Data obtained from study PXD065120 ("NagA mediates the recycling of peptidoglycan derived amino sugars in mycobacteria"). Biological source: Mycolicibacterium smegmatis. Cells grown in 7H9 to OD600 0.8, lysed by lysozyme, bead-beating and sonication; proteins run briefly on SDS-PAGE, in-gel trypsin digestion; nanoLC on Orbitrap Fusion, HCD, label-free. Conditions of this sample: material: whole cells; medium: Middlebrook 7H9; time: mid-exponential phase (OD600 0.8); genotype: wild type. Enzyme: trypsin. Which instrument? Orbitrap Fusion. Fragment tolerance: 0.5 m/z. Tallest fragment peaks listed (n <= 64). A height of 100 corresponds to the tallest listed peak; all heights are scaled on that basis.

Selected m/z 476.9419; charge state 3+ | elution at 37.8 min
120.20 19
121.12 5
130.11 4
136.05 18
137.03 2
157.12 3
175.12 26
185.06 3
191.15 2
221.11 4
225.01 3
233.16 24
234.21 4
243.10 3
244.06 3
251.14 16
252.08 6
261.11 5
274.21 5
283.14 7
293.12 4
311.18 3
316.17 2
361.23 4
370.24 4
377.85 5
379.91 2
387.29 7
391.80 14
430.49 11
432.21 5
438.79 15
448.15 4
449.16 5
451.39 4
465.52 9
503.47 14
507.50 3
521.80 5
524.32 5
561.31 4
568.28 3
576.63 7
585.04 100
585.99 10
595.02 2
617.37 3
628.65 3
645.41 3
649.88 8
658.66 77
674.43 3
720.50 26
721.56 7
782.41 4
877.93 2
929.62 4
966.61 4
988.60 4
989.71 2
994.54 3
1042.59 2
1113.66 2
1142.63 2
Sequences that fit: {"LFYERPVHLVR": "near certain, 99%"}
Theoretical neutral mass: 1427.8038 Da
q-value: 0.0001
Protein match: Aminotransferase class III (MSMEI_0766, I7G2D5)
Protein positions: 39-49
Annotated peaks: {"585.04": "y9++", "658.66": "y10++", "175.12": "y1", "720.50": "y6", "233.16": "a2", "120.20": "imm F", "136.05": "imm Y", "438.79": "y7++", "503.47": "y8++", "430.49": "y7-NH3++", "387.29": "y3", "721.56": "y6 iso1", "524.32": "y4", "261.11": "b2", "521.80": "b8++", "274.21": "y2", "988.60": "y8-NH3", "370.24": "y3-NH3", "157.12": "y1-H2O", "989.71": "y8-NH3 iso1", "1042.59": "b8"}